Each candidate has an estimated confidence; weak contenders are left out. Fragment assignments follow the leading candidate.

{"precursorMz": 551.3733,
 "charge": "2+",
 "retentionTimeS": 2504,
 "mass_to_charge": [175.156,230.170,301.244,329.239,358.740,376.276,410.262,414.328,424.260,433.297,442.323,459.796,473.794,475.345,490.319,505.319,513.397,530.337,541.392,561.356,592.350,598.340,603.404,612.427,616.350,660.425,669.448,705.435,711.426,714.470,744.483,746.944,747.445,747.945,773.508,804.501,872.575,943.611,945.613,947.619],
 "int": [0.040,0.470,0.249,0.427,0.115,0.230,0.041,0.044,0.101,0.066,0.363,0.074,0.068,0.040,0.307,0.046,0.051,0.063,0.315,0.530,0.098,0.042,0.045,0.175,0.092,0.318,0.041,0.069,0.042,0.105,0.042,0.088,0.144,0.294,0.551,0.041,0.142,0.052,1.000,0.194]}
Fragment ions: 376.276 y1 +K(+229.16), 433.297 y2 +G, 490.319 y3 +G, 561.356 y4 +A, 660.425 y5 +V, 773.508 y6 +L, 329.239 b1 +(+229.16)-V, 442.323 b2 +L, 541.392 b3 +V, 612.427 b4 +A, 669.448 b5 +G, 301.244 a1, 414.328 a2, 513.397 a3, 230.170 intact tag
Proposed peptide: (+229.16)-VLVAGGK(+229.16)
Probability correct: 0.99
Formula: C45[13C]8H94N10[15N]2O12
Precursor mass error: -0.3 ppm
Cleavages seen: 6 of 6
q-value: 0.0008
Species: Felis catus
Observed mass: 1100.732 Da
Order not fixed by the main ion series: none

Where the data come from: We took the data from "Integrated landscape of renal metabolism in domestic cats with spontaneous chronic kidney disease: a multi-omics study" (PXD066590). The biological material was derived from Felis catus. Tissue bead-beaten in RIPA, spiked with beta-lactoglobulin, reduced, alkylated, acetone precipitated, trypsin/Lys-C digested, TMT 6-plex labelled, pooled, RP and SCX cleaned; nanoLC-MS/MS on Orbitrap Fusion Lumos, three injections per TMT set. Sample conditions: material: kidney medulla. Proteolytic enzyme: trypsin. Recorded on Orbitrap Fusion Lumos.